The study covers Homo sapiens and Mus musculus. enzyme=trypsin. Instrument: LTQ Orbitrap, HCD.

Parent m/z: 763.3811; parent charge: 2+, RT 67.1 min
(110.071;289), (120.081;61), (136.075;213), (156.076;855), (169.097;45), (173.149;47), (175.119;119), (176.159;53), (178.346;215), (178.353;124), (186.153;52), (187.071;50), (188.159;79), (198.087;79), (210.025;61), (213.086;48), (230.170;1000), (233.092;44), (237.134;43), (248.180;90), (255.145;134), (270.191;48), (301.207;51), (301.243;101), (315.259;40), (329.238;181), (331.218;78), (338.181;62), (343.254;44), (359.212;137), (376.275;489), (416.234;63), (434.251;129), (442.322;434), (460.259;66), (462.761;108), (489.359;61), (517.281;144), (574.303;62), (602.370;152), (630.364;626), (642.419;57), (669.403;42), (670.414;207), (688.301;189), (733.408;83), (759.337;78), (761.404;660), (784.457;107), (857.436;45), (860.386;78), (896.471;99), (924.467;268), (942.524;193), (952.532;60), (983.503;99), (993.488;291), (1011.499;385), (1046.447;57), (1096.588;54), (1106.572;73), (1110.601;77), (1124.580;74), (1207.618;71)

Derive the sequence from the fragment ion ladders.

Precursor (2+) at m/z 763.3811: neutral mass 1524.748 Da.

Beginning at a proton (1.007), read the b ions from the N-terminus:
b1 359.212: +358.205 = E with the terminal +229.16
b2 460.259: +101.047 = T
b3 517.281: +57.022 = G
b4 630.364: +113.083 = L/I
b5 761.404: +131.040 = M
b6 924.467: +163.063 = Y
b7 1011.499: +87.032 = S
b8 1124.580: +113.081 = L/I
From the last b ion to the whole peptide (MH+ - H2O): 383.16 = a gap, left open

That gives [TMT6plex]-ETGLMYSL[383.16 Da]; these steps do not settle the rest. Any L could be I.

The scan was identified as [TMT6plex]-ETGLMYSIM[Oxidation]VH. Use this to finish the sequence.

Gap 383.16 -> M[Oxidation]VH (383.163)
Total: 1524.752 Da calculated, 1524.748 Da from the precursor.

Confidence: almost certain, 99%
Peaks accounted for: Imm-H = 110.07 | Imm-Y = 136.08 | y1 = 156.08 | cleaved tag = 230.17 | y2-H2O = 237.13 | y2 = 255.15 | a1 = 331.22 | y3-CH4SO = 338.18 | b1 = 359.21 | b2 = 460.26 | b3 = 517.28 | a4 = 602.37 | b4 = 630.36 | a5 = 733.41 | b5 = 761.40 | a6 = 896.47 | b6 = 924.47 | a7 = 983.50 | b7-H2O = 993.49 | b7 = 1011.50 | a8 = 1096.59 | b8-H2O = 1106.57 | b8 = 1124.58 | b9-CH4SO = 1207.62